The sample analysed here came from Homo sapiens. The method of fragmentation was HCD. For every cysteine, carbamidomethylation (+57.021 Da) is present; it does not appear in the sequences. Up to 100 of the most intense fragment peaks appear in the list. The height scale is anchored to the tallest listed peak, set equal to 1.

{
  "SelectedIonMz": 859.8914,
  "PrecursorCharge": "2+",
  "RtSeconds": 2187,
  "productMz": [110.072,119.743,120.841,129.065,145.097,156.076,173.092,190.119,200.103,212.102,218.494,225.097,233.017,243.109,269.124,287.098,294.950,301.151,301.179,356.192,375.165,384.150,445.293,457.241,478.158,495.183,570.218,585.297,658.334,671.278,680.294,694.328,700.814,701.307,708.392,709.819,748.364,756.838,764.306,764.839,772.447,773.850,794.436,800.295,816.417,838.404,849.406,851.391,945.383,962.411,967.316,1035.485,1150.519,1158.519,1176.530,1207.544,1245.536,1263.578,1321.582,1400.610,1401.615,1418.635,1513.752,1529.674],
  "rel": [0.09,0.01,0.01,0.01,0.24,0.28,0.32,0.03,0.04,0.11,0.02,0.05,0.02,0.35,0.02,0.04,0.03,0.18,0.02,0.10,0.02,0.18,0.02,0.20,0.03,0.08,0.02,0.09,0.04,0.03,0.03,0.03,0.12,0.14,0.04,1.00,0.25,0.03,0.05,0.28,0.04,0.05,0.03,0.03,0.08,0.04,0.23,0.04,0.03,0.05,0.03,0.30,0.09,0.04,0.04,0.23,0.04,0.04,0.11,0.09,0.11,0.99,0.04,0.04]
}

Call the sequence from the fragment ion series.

The precursor m/z of 859.8914 at charge 2+ translates to a neutral mass of 1717.768 Da.

y ladder (C-terminus first), start = water + proton (19.018):
y1 156.076: +137.058 = H
y2 243.109: +87.033 = S
y3 356.192: +113.083 = L/I
y4 457.241: +101.049 = T
y5 585.297: +128.056 = Q
y6 748.364: +163.067 = Y
y7 849.406: +101.042 = T
y8 1035.485: +186.079 = W
y9 1150.519: +115.034 = D
y10 1207.544: +57.025 = G
y11 1321.582: +114.038 = N
y12 1418.635: +97.053 = P
Last y ion to MH+: 300.14 = a gap that fits H + Y, or N + W (order open)

For the b series, read from the N-terminus and start from a proton (1.007):
b2 173.092: +172.085 = a gap that fits A + T (order open)
b3 301.151: +128.059 = Q

Reading, N- to C-terminus: [172.085 Da]QPNGDWTYQTLSH (unresolved stretches are given as masses). Any L could be I.

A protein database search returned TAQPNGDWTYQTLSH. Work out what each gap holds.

TA weighs 172.085, for the gap of 172.085.
Peptide mass: 1717.770 Da (calculated).

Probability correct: 99%
Fragment assignments:
- y1, 156.076
- y2, 243.109
- y3, 356.192
- y4, 457.241
- y5, 585.297
- y6, 748.364
- y7, 849.406
- y8, 1035.485
- y9, 1150.519
- y10, 1207.544
- y11, 1321.582
- y12, 1418.635
- y12++, 709.819
- y13++, 773.850
- b2, 173.092
- b3, 301.151
- y2-H2O, 225.097
- y12-H2O, 1400.610
- y12-NH3, 1401.615
- y12-H2O++, 700.814
- y12-NH3++, 701.307
- y13-NH3, 1529.674
- y13-H2O++, 764.839
- a2, 145.097
- internal AQ, 200.103
- internal PN, 212.102
- internal PNG, 269.124
- internal NGD, 287.098
- internal PNGD, 384.150
- internal PNGDWT, 671.278
- Imm-H, 110.072